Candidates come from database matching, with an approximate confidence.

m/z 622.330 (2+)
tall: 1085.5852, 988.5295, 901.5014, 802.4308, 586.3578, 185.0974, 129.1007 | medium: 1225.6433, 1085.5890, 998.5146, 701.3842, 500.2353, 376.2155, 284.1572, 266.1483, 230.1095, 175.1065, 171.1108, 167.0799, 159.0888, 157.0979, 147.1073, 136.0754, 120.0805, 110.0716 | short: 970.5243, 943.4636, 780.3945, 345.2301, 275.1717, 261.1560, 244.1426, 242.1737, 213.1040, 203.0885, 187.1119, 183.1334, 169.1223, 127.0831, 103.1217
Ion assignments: {"275.17": "y3 +GAK", "376.22": "y4 +T", "586.36": "y6 +PL", "701.38": "y7 +D", "802.43": "y8 +T", "901.50": "y9 +V", "988.53": "y10 +S", "1085.59": "y11 +P", "129.10": "y1-H2O", "970.52": "y10-H2O", "500.24": "PSVTD internal"}
Candidates, best first:
1. GTPSVTDPLTGAK (confidence 0.99)
Calculated mass: 1242.6456 Da
Backbone bonds with an ion: 8 of 12
Precursor neutral mass: 1242.645 Da

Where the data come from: Enzyme used for proteolysis: trypsin.